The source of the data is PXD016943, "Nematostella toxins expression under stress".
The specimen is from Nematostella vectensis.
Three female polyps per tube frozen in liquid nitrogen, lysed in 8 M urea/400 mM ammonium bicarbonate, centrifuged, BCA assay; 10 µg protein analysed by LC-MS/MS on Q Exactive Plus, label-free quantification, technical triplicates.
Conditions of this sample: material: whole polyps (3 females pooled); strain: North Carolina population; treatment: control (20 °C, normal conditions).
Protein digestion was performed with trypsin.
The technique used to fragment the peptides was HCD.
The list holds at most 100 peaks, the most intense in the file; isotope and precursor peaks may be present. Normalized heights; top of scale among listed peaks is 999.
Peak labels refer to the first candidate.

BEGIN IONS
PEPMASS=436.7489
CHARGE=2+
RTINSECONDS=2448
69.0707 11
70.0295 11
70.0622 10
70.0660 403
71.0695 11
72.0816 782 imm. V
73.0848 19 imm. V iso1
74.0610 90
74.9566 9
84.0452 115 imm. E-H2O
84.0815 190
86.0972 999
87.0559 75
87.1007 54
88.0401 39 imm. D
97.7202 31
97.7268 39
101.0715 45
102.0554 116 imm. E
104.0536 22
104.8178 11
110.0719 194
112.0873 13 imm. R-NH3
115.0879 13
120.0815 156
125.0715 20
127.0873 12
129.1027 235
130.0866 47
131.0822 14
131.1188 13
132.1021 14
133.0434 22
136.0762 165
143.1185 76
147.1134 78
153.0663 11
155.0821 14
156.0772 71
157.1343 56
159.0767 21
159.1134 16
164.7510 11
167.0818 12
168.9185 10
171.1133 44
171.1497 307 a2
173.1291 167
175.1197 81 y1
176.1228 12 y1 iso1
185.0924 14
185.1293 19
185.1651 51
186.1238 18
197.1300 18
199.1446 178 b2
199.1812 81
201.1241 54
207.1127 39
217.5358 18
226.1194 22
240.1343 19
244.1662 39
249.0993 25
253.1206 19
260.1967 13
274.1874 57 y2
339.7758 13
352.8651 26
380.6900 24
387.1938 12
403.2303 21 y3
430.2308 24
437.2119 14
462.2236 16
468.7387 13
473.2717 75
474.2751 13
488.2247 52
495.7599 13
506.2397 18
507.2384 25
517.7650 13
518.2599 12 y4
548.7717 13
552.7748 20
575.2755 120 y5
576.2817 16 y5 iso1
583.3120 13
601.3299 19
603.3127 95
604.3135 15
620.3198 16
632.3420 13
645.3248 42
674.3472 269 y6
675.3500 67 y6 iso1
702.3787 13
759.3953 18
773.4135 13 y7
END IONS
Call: VVVGDEVR
Probability: 95%
Modifications: none; Monoisotopic mass: 871.4763 Da; Precursor error: +7.9 ppm; Intensity explained: 33%; Backbone bonds with an ion: 7 of 7; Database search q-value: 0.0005; Protein: Propionyl-CoA carboxylase alpha chain, mitochondrial (NEMVEDRAFT_v1g171935, A7SLP5); Species: Nematostella vectensis; Neutral mass: 871.483 Da; Stretches of unproven order: none